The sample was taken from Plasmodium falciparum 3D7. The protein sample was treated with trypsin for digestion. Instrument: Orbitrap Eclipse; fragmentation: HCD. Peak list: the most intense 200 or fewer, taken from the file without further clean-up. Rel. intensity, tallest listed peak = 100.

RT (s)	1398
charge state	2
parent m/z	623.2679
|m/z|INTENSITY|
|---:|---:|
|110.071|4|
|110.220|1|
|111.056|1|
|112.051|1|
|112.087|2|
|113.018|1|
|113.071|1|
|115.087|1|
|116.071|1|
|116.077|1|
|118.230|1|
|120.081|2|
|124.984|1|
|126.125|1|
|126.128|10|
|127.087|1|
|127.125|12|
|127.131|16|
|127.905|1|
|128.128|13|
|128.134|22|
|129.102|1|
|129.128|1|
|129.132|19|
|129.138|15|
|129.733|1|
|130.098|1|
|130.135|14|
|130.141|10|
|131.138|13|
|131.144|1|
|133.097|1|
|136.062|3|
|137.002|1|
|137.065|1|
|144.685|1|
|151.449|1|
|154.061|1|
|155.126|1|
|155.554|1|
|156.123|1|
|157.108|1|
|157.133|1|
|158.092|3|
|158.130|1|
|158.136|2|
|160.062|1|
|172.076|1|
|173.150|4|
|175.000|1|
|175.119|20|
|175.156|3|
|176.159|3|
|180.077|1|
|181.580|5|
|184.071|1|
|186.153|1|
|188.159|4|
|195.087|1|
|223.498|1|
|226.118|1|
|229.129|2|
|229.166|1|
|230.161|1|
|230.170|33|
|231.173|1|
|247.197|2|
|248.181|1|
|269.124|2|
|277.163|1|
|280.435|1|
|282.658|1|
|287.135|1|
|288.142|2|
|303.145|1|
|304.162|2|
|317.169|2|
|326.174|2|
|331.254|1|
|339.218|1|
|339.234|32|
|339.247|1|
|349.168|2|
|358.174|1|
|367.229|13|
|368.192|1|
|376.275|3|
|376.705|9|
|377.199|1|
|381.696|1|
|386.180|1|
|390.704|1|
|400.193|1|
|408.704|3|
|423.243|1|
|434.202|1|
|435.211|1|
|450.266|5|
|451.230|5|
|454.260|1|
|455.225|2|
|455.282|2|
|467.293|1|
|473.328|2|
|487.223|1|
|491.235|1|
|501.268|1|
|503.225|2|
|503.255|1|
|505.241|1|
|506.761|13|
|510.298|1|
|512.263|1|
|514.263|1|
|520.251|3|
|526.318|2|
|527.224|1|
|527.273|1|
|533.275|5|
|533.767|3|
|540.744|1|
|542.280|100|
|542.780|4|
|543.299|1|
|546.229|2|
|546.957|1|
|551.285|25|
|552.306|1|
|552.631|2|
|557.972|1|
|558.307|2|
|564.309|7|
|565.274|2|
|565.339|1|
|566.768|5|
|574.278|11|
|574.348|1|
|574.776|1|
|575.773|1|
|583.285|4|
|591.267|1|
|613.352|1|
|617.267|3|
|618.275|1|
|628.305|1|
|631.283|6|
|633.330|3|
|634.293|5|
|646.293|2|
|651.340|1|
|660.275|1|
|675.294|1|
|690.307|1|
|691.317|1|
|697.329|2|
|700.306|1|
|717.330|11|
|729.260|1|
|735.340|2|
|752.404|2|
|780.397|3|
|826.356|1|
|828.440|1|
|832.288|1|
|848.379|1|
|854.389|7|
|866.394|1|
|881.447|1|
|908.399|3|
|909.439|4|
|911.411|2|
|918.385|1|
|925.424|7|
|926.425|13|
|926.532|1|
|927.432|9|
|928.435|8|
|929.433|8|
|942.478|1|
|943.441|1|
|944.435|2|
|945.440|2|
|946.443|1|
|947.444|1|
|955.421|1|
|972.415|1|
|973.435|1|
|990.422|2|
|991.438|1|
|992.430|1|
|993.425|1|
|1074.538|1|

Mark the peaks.
110.07 imm(H)
112.09 imm(R-NH3)
120.08 imm(F)
126.13 reporter
126.13 reporter
127.13 reporter
127.13 reporter
128.13 reporter
128.13 reporter
129.13 reporter
129.13 reporter
129.14 reporter
130.14 reporter
130.14 reporter
131.14 reporter
131.14 reporter
157.11 y1-H2O
158.09 y1-NH3
175.12 y1
230.17 intact tag
231.17 intact tag 13C
287.14 y2-NH3
304.16 y2
339.23 a1
349.17 b4-H3PO4^2+
367.23 b1
434.20 y3-NH3
450.27 b2-CH4SO
451.23 y3
487.22 b6-H3PO4^2+
514.26 b2
520.25 y4-H3PO4
564.31 b3-CH4SO
574.28 precursor-H3PO4^2+
574.78 precursor-H3PO4^2+ 13C
591.27 precursor-CH4SO^2+
628.31 b3
634.29 y5-H3PO4
697.33 b4-H3PO4
973.44 b6-H3PO4

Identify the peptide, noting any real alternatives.
1) (tmt)-HM(ox)NS(ph)FER (prob. 0.99)

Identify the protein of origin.
Uncharacterized protein (PF3D7_1451200, Q8IKW4), residues 619 to 625.

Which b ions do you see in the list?
b1, b2 and b3.